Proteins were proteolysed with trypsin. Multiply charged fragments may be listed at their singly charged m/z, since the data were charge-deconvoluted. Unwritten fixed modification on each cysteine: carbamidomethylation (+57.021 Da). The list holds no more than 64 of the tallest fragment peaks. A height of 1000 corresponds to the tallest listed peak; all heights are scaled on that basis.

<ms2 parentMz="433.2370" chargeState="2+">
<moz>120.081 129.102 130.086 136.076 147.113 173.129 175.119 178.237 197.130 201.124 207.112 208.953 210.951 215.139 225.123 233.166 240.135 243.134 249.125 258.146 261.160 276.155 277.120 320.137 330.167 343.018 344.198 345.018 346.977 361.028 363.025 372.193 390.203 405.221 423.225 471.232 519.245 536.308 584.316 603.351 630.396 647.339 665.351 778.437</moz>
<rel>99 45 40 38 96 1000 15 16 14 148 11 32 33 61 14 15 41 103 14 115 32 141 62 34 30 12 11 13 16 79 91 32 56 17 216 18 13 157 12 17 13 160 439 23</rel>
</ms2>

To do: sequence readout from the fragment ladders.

The precursor at m/z 433.2370 with charge 2+ has a neutral mass of 864.459 Da.

y ions in order from the C-terminus, measured from water plus a proton (19.018):
y1 147.113: +128.095 = K
y2 276.155: +129.042 = E
y3 423.225: +147.070 = F
y4 536.308: +113.083 = L/I
y5 665.351: +129.043 = E
y6 778.437: +113.086 = L/I
From the last y ion to the intact peptide (MH+): 87.03 = S

b series, N-terminal residue first, counted from a proton (1.007):
b2 201.124: +200.117 = a gap consistent with L/I + S, or T + V
b3 330.167: +129.043 = E

The spectrum is assigned to SLELFEK, calculated mass 864.459 Da. These steps cannot tell L from I.

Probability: 99%
What each peak is:
imm. F	120.081
y(1)-H2O+	129.102
y(1)-NH3+	130.086
y(1)+	147.113
a(2)+	173.129
b(2)+	201.124
int LE-CO	215.139
int LE-H2O	225.123
int LF-CO	233.166
int LE	243.134
int FE-CO	249.125
y(2)-H2O+	258.146
int LF	261.160
y(2)+	276.155
int FE	277.120
b(3)+	330.167
int ELF-H2O	372.193
int ELF	390.203
y(3)+	423.225
int ELFE	519.245
y(4)+	536.308
y(5)-H2O+	647.339
y(5)+	665.351
y(6)+	778.437